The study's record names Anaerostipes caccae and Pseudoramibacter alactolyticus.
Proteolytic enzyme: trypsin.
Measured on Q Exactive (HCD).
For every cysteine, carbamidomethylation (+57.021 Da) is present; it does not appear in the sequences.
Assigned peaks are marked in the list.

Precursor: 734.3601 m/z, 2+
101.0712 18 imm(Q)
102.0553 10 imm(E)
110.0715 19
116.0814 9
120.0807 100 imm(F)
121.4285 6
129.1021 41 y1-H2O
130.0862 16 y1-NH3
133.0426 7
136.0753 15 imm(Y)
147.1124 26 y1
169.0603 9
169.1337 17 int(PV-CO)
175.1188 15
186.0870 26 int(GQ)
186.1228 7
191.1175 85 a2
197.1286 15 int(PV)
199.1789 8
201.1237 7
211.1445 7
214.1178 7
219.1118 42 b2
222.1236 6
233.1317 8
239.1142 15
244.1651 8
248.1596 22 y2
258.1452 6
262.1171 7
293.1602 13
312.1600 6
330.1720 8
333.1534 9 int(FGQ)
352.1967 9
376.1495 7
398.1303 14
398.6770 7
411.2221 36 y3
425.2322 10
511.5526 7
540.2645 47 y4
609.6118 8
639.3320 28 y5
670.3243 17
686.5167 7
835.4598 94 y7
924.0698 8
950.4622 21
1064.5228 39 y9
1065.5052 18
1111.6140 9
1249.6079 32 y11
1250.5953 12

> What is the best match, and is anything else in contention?
AFGQNDPVVEYTK, secure

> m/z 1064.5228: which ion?
The annotation at m/z 1064.5228 is y9, which stands for the last 9 residues (NDPVVEYTK), charge 1+.

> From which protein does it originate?
Protein translocase subunit SecA (secA, E6MGH3, Pseudoramibacter alactolyticus), residues 737 to 749.

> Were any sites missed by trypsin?
None.